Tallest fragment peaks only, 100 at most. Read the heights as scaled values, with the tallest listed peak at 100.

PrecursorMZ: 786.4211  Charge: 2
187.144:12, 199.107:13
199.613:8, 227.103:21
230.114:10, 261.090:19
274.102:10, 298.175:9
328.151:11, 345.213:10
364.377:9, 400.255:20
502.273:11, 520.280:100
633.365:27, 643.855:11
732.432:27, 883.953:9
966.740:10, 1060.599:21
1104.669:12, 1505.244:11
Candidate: LGDPETQVVLPM[Dioxidation]LK
P(correct): 40%
Marked peaks: 199.107 -> internal PE-CO, 227.103 -> internal PE, 230.114 -> internal TQ, 261.090 -> internal PM[Dioxidation], 328.151 -> internal PET, 502.273 -> y4-H2O, 520.280 -> y4, 633.365 -> y5, 643.855 -> y11++, 732.432 -> y6, 1060.599 -> y9

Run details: organism=Chlorobaculum tepidum TLS. Sample conditions: material: extracellular sulfur globules; time: 20 hours post incubation. Enzymatic digestion was performed using trypsin. Tandem mass spectra were obtained by HCD.